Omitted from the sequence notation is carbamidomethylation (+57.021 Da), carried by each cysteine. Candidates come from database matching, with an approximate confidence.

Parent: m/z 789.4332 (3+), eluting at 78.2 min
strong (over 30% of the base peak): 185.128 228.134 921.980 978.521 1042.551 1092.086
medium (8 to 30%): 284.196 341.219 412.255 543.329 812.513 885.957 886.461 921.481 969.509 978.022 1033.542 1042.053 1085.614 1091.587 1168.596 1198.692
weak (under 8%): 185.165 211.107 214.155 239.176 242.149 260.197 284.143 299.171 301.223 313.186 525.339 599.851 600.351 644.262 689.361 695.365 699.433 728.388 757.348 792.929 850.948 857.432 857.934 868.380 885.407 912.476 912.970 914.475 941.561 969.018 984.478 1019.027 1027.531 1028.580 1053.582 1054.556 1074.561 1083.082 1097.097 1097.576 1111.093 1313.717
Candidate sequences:
  AIVQLAADRDDLGSELRPWLK, probability 0.99
Explained intensity: 72%
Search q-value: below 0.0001
Measured neutral mass: 2365.278 Da
Residues whose order the peaks leave open: A1-I2, A7-D8, R9-D10, P18-W19, L20-K21
Ions assigned: 185.13 is b2+, 978.52 is y17++ isotope, 921.98 is y16++ isotope, 228.13 is int VQ, 978.02 is y17++, 921.48 is y16++, 284.20 is b3+, 412.26 is b4+, 1091.59 is y19++, 1033.54 is y18-NH3++, 1042.05 is y18++, 886.46 is y15++ isotope, 812.51 is y6+, 1198.69 is y10+, 1085.61 is y9+, 1168.60 is b11+, 543.33 is y4+, 969.51 is y17-NH3++, 341.22 is int IVQ, 885.96 is y15++, 525.34 is b5+, 792.93 is y13++, 260.20 is y2+, 912.97 is y16-NH3++, 313.19 is int QLA, 242.15 is int QL, 1028.58 is y8+, 214.16 is int QL-CO, 1313.72 is y11+, 1083.08 is y19-NH3++, 699.43 is y5+, 941.56 is y7+, 969.02 is y17-H2O++, 600.35 is y10++ isotope, 912.48 is b17++, 599.85 is y10++, 1053.58 is b10+

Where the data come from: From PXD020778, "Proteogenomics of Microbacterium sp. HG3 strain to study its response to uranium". Sample: Microbacterium sp. Recorded for this sample: strain: HG3. The protein sample was treated with trypsin for digestion. Spectra from Q Exactive HF.